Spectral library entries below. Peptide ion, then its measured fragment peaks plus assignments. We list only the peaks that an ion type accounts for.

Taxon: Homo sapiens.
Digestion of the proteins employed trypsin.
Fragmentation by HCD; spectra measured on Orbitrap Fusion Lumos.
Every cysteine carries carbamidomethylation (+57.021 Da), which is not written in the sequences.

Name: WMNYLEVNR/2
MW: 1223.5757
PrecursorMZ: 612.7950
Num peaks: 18
136.076 302 Y immonium
159.092 421 W immonium
175.119 95 y1
201.124 93 int EV-CO
229.118 75 int EV
289.162 63 y2
290.133 293 a2
318.128 114 b2
388.231 148 y3
415.144 73 b3-NH3
432.171 84 b3
517.274 270 y4
630.358 363 y5
793.421 331 y6
890.438 109 y7-NH3
907.464 999 y7
1021.481 58 y8-NH3
1038.504 378 y8
Match probability: 99%

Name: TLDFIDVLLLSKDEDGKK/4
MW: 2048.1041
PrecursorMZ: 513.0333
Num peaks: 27
187.144 999 a2
215.139 236 b2
328.187 118 int IDV
330.166 195 b3
332.229 126 y3
376.187 75 int LDF
410.214 60 y7++
453.730 206 y8++
477.235 109 b4
491.214 70 int DFID
510.272 392 y9++
557.809 62 y10-H2O++
566.814 495 y10++
576.300 80 y5
623.356 224 y11++
672.891 85 y12++
673.317 67 y6-H2O
691.327 202 y6
705.345 170 b6
730.404 272 y13++
786.404 60 b7-H2O
786.946 189 y14++
804.414 91 b7
819.421 104 y7
906.452 411 y8
1019.536 186 y9
1132.621 79 y10
Match probability: 99%

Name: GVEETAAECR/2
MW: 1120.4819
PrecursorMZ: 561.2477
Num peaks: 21
129.102 999 a2
143.081 75 int AA
157.097 418 b2
175.119 151 y1
213.087 71 int ET-H2O
231.097 84 int ET
241.082 121 int EE-H2O
259.092 157 int EE
268.129 64 b3-H2O
286.140 124 b3
318.122 54 y2-NH3
335.149 260 y2
415.182 51 b4
464.192 281 y3
535.229 652 y4
606.266 624 y5
707.313 821 y6
818.345 107 y7-H2O
836.355 555 y7
947.385 161 b9
965.397 564 y8
Match probability: 99%

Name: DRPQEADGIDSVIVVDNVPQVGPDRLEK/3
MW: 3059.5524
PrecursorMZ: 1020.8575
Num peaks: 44
226.118 80 int PQ
255.109 39 b2-NH3
329.146 46 int QEA
428.214 53 int VVDN
545.340 59 y4
549.247 58 b10++
569.814 254 y10++
583.757 114 b11-H2O++
592.763 158 b11++
633.291 261 b12-H2O++
642.296 124 b12++
676.370 54 y12++
698.839 138 b13++
748.373 80 b14++
757.418 44 y6
812.353 107 b7
814.442 211 y7
869.371 51 b8
913.510 62 y8
961.977 64 b18++
962.475 97 b18++ isotope
982.459 48 b9
1041.570 41 y9
1097.489 120 b10
1121.603 65 y10-NH3
1138.619 999 y10
1166.508 124 b11-H2O
1184.515 131 b11
1237.686 68 y11
1255.586 49 a12
1283.584 345 b12
1351.724 75 y12
1368.667 52 a13
1396.668 206 b13
1466.754 221 y13
1495.734 115 b14
1565.822 144 y14
1566.824 153 y14 isotope
1594.799 39 b15
1664.894 93 y15
1709.831 82 b16
1823.866 49 b17
1894.941 42 a18
1922.937 69 b18
Match probability: 99%